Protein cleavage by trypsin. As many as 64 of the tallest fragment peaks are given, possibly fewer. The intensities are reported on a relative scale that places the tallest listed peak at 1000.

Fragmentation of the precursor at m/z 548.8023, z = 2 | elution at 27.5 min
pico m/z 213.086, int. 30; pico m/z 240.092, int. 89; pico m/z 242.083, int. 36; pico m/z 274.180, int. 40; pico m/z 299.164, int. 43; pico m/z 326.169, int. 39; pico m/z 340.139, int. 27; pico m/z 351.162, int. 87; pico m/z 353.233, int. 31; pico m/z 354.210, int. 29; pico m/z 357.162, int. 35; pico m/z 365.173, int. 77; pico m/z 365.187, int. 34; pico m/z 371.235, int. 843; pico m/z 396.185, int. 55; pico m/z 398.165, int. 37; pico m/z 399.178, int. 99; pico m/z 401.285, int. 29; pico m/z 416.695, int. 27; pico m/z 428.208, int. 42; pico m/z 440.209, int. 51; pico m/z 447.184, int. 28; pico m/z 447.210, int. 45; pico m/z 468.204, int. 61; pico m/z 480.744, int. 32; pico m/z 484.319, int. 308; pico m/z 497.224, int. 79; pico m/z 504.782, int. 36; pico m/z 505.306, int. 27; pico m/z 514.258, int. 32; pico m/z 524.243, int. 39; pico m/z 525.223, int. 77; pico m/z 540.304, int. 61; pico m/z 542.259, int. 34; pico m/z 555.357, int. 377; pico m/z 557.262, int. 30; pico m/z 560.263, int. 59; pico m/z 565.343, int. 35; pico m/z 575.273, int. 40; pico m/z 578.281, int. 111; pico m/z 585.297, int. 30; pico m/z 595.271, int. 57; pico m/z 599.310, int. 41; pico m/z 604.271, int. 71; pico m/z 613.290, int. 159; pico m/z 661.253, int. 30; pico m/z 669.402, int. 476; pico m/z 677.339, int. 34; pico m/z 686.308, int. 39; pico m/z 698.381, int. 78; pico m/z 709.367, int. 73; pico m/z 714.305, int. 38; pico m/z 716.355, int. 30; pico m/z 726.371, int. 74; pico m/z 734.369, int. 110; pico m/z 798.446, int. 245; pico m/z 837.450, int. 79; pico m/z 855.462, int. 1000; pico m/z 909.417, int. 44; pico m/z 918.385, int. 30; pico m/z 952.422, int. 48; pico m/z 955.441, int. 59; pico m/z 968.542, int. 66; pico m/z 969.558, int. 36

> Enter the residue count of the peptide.
The peptide has 11 residues.

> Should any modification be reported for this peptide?
No modifications to list.

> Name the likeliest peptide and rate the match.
{"AGIGENAIPVR": "99%"}

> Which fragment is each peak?
y2 = 274.180; b4 = 299.164; y3-NH3 = 354.210; y3 = 371.235; b5 = 428.208; y4 = 484.319; y10-NH3++ = 504.782; a6 = 514.258; b6-H2O = 524.243; b6-NH3 = 525.223; b6 = 542.259; y5 = 555.357; a7 = 585.297; b7-H2O = 595.271; b7 = 613.290; y6 = 669.402; a8 = 698.381; b8 = 726.371; y7 = 798.446; y8-H2O = 837.450; y8 = 855.462; y9 = 968.542